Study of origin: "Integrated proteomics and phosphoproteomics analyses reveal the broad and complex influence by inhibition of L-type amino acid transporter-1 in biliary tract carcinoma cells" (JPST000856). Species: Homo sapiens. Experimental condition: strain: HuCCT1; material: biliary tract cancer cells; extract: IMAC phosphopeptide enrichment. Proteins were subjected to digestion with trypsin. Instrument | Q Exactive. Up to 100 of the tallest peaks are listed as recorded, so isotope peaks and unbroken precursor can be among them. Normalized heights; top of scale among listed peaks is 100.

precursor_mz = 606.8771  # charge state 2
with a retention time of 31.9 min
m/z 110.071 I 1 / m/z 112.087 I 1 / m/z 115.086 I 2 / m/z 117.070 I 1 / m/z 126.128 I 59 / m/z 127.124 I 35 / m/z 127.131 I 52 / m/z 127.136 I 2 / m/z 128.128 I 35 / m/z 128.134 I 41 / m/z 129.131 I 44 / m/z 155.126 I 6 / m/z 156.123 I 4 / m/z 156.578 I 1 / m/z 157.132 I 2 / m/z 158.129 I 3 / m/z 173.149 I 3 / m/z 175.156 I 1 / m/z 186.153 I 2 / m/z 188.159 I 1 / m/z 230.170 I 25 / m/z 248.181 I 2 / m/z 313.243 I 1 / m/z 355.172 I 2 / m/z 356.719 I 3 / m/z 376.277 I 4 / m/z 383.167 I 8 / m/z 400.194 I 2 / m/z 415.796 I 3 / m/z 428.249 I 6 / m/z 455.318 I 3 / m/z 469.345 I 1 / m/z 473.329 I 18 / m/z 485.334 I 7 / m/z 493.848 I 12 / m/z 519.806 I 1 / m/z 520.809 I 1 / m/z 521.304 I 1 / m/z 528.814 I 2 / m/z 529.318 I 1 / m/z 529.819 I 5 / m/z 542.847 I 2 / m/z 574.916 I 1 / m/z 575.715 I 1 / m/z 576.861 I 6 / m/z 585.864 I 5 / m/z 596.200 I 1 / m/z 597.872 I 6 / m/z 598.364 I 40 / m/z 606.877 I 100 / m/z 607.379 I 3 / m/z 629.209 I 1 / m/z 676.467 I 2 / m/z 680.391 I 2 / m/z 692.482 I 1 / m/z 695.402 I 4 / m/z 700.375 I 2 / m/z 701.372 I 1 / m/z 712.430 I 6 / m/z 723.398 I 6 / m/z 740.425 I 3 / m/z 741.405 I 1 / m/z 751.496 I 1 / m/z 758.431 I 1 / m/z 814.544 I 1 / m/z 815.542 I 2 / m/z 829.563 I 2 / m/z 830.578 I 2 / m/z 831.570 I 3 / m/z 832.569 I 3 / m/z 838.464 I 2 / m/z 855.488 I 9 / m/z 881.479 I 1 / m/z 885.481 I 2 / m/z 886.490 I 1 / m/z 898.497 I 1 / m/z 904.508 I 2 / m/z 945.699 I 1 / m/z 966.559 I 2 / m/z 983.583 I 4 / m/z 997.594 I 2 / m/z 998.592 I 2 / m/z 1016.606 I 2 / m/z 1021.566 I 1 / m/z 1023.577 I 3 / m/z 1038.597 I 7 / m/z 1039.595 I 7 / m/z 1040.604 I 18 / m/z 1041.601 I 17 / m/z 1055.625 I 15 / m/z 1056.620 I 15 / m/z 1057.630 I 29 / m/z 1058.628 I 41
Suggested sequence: (+42.01)-IHPPRPPK(+229.16), moderate, 70%
Marked peaks: 110.071 Imm-H; 112.087 Imm-R-NH3; 126.128 reporter ion; 127.124 reporter ion; 127.131 reporter ion; 127.136 reporter ion; 128.128 reporter ion; 128.134 reporter ion; 129.131 reporter ion; 230.170 tag ion; 376.277 y1; 455.318 y2-H2O; 473.329 y2; 520.809 y7-NH3²⁺; 597.872 precursor-H2O²⁺; 598.364 precursor-NH3²⁺; 606.877 precursor²⁺; 607.379 precursor²⁺ iso1; 712.430 a6; 723.398 b6-NH3; 740.425 b6; 1040.604 y7-NH3; 1041.601 y7-NH3 iso1; 1057.630 y7